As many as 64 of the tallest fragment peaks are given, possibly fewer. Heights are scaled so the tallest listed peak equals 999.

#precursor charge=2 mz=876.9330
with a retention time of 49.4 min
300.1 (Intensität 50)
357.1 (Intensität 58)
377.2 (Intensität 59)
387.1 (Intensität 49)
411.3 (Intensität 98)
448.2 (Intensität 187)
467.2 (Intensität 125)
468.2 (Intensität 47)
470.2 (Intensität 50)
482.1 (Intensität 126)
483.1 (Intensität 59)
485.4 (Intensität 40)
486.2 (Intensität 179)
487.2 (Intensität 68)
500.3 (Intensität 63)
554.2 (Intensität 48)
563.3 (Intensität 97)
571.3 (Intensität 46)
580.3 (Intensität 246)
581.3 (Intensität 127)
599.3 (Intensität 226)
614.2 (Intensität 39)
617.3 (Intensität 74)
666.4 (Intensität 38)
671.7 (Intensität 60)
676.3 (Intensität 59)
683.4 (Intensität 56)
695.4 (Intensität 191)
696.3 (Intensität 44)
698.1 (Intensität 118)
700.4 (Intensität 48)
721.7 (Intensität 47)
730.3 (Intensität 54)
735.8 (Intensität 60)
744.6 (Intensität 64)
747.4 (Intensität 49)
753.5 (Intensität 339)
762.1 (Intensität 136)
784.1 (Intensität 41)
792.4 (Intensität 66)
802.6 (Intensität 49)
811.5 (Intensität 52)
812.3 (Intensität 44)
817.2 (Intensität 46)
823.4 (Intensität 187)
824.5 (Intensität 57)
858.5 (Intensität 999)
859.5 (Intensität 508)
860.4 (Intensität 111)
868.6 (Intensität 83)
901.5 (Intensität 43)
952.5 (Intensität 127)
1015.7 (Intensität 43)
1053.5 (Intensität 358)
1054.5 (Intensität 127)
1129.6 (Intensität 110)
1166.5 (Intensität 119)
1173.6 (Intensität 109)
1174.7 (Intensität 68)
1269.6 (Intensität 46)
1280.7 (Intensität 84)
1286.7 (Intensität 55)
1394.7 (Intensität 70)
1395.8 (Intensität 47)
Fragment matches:
467.2	y3
468.2	y3+i
563.3	y4-NH3
580.3	y4
683.4	b6-NH3
695.4	y5
696.3	y5+i
698.1	y11²⁺
700.4	b6
762.1	y12²⁺
811.5	y13²⁺
823.4	y6
824.5	y6+i
952.5	y7
1053.5	y8
1054.5	y8+i
1166.5	y9
1173.6	b10
1174.7	b10+i
1269.6	b11-NH3
1280.7	y10
1286.7	b11
1394.7	y11
1395.8	y11+i
Rank 1: MVQNNLTEKDIYER 99%
Modified residues: none | Molecular formula: C74H121N21O26S | Calculated monoisotopic mass: 1751.8512 Da | Error: +0.1 ppm | Share of listed intensity explained: 36% | Bond coverage: 11 of 13 | Species: Thermaerobacillus caldiproteolyticus | Observed mass: 1751.851 Da | Order not fixed by the main ion series: Y12-R14

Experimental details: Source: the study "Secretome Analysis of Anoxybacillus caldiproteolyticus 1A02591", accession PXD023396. This one is from Thermaerobacillus caldiproteolyticus. Sample conditions: strain: 1A02591; material: culture supernatant (secretome); medium: casein medium (0.3% casein, 0.2% yeast extract, artificial seawater, pH 7.5); time: 12 h growth at 55°C; extract: TCA/acetone precipitated proteins, trypsin digest; genome: JAEILW000000000. The digestion used trypsin. Precursors were fragmented using CID; instrument: LTQ Orbitrap Elite. MS2 resolution: low (0.5 m/z tolerance).